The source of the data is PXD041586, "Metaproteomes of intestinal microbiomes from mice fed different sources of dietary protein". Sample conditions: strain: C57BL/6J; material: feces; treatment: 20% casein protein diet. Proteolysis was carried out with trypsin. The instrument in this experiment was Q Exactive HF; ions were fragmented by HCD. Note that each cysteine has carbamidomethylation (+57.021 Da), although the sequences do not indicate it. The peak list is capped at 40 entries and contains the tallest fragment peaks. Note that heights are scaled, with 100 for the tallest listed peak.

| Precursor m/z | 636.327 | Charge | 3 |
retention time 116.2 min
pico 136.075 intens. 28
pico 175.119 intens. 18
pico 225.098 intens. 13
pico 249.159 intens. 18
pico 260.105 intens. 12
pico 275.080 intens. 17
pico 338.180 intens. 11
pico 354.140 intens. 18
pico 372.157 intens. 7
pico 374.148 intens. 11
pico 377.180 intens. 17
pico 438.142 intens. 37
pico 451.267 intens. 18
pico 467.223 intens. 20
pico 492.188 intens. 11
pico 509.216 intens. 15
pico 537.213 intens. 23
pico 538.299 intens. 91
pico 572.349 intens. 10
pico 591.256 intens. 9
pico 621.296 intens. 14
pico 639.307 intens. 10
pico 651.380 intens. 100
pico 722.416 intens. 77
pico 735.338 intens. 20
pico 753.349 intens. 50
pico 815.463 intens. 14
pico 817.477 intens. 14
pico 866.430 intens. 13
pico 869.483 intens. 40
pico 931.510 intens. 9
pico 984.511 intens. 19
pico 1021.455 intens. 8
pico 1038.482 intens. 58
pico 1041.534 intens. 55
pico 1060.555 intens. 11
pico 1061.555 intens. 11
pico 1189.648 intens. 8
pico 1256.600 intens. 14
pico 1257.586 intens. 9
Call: SHEIATNLGDFAISLYR
Assignment confidence: 99%
Mods: none; Elemental formula: C85H131N23O27; Explained intensity: 74%; Bond coverage: 14 of 16; Peptide ends: one end was not made by the enzyme
Interpreted peaks: 175.119 (y1 +R), 338.180 (y2 +Y), 451.267 (y3 +L), 538.299 (y4 +S), 651.380 (y5 +I), 722.416 (y6 +A), 869.483 (y7 +F), 984.511 (y8 +D), 1041.534 (y9 +G), 225.098 (b2 +SH), 354.140 (b3 +E), 467.223 (b4 +I), 639.307 (b6 +AT), 753.349 (b7 +N), 377.180 (b7++), 866.430 (b8 +L), 1038.482 (b10 +GD), 1256.600 (b12 +FA), 621.296 (b6-H2O), 735.338 (b7-H2O), 1021.455 (b10-NH3), 136.075 (imm Y)